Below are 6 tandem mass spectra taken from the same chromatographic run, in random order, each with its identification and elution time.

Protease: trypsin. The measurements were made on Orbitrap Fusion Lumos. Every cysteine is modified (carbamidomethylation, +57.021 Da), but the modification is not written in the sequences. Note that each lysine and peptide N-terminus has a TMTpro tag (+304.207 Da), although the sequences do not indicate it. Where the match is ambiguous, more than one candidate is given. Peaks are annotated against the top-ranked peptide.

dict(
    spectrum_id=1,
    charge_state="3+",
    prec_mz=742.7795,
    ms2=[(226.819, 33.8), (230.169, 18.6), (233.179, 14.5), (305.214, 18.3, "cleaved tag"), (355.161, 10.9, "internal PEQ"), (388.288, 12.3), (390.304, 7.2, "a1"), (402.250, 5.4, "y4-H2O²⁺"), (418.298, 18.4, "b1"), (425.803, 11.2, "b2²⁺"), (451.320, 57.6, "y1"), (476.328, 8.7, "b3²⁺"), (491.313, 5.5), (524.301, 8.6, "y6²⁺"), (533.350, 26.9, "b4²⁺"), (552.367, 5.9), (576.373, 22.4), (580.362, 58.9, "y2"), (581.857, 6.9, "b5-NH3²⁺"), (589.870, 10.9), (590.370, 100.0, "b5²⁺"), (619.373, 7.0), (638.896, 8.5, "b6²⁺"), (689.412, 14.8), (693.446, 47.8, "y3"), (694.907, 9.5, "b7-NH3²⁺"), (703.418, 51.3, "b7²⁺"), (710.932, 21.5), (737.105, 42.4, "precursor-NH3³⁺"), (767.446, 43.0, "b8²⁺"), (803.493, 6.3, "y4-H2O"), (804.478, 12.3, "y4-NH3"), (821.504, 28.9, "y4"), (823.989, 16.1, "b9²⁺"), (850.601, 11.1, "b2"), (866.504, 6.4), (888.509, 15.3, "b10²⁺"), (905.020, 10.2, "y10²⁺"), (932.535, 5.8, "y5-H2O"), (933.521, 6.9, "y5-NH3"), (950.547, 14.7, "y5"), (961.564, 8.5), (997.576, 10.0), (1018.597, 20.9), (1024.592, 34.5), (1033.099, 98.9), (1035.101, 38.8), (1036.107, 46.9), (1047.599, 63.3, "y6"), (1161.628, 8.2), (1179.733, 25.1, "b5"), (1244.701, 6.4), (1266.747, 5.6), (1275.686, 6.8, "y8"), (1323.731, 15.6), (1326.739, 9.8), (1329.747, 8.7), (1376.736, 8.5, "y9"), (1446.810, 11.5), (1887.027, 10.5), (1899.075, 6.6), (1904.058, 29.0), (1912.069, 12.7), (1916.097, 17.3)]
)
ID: LKTNNPEQLEK
Posterior probability: 99%
RT: 53.7 min

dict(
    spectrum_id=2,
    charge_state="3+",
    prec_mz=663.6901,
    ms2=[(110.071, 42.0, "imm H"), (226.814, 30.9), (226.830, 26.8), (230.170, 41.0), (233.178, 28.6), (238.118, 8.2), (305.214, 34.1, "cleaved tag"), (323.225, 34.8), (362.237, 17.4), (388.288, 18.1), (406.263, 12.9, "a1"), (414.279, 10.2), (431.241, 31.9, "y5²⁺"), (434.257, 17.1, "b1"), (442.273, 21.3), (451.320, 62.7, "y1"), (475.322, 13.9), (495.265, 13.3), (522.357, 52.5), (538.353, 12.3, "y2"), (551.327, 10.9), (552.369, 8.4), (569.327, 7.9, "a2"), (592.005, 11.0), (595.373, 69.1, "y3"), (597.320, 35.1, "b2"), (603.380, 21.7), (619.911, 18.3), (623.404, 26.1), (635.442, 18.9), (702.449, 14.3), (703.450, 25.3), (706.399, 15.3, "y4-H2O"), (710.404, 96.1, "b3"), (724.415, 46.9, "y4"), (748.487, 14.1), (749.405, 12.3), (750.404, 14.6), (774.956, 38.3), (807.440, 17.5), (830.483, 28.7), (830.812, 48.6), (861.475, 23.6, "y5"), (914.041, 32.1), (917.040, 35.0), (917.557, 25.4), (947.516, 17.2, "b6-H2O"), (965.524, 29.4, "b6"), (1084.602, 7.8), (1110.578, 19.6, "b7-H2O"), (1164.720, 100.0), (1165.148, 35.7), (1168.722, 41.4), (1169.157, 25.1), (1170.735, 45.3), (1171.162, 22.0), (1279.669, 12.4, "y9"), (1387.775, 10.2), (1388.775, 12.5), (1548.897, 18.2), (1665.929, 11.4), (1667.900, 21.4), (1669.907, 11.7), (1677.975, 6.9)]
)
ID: EYLPASYHEGSK
Posterior probability: 99%
RT: 51.8 min

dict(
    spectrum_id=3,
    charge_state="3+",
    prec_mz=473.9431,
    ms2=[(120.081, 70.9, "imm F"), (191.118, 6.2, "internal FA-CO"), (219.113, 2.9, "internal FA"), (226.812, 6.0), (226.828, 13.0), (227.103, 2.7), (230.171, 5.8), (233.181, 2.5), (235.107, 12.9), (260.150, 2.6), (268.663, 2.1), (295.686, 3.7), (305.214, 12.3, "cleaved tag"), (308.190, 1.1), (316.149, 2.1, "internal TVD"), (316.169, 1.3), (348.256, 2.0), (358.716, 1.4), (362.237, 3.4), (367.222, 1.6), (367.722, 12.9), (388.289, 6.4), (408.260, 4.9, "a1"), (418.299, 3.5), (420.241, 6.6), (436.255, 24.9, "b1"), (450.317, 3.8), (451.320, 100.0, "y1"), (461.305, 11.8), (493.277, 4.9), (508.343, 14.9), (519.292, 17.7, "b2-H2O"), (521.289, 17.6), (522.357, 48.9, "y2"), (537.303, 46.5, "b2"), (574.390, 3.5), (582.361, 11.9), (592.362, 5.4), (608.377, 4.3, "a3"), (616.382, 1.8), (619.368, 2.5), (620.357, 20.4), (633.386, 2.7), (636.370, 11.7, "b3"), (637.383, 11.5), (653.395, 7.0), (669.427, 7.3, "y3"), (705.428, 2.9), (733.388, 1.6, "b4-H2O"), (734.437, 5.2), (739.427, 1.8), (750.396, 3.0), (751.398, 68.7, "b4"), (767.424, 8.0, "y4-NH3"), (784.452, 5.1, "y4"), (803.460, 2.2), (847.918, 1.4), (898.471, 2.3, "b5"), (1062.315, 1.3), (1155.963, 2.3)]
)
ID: MTVDFAK
Posterior probability: 99%
RT: 67.5 min

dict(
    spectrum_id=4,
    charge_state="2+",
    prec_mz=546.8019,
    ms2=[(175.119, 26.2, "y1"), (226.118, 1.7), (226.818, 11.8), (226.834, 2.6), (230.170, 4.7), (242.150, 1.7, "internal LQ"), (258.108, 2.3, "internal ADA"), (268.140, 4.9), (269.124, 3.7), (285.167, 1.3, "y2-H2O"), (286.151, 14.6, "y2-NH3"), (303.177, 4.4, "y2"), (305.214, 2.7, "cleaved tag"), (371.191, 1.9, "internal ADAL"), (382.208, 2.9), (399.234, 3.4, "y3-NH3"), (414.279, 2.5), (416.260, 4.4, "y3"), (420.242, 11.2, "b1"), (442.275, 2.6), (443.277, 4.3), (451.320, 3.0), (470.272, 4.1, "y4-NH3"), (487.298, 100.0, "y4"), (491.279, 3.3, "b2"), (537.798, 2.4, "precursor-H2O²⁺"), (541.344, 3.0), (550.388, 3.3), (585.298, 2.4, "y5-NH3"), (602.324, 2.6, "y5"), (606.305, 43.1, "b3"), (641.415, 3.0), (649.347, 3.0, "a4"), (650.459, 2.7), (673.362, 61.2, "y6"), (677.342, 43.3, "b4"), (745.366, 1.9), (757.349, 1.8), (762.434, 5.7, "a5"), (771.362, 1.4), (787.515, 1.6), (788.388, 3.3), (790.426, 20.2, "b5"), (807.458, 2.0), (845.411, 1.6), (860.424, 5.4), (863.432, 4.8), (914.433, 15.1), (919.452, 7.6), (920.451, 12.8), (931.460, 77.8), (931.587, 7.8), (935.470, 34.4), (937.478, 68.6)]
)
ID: DADALQR
Posterior probability: 99%
RT: 34.0 min

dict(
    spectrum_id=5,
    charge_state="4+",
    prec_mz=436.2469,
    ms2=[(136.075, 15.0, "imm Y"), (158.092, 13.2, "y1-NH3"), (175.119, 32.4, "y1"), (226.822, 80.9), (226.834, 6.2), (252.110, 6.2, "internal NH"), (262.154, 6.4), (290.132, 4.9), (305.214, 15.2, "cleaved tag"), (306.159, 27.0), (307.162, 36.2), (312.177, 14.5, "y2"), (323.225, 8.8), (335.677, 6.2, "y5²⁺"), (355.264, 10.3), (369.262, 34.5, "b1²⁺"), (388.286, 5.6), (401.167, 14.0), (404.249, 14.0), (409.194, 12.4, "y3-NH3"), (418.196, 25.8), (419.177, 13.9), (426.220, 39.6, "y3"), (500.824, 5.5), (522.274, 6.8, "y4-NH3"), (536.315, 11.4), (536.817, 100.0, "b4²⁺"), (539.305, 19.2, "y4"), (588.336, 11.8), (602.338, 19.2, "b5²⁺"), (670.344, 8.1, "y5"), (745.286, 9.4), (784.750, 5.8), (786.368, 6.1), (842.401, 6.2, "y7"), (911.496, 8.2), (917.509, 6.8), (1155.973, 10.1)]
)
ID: KYGDMINHR
Posterior probability: 99%
RT: 43.1 min

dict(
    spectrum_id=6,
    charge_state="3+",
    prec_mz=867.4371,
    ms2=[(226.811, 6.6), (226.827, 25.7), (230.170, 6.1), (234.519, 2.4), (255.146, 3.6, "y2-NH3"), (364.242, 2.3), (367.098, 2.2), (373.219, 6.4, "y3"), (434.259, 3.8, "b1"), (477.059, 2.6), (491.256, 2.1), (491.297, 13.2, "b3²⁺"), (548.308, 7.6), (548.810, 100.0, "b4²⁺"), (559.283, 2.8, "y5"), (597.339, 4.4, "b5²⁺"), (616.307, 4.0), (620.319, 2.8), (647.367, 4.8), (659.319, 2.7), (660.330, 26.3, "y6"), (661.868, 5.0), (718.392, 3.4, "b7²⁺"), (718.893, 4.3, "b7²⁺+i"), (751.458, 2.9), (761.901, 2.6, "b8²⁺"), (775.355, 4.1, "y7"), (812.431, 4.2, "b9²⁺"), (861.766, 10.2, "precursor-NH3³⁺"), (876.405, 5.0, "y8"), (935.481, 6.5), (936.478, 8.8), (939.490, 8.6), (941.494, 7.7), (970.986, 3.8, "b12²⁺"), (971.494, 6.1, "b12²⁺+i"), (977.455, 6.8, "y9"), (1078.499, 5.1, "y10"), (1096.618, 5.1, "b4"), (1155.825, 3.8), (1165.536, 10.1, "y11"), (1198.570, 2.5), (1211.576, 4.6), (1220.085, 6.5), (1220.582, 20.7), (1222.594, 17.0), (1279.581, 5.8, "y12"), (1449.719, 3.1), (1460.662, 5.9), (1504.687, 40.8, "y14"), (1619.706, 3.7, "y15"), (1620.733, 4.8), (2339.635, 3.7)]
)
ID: EKDDPQNSTTTDTGETPR
Posterior probability: 99%
RT: 34.0 min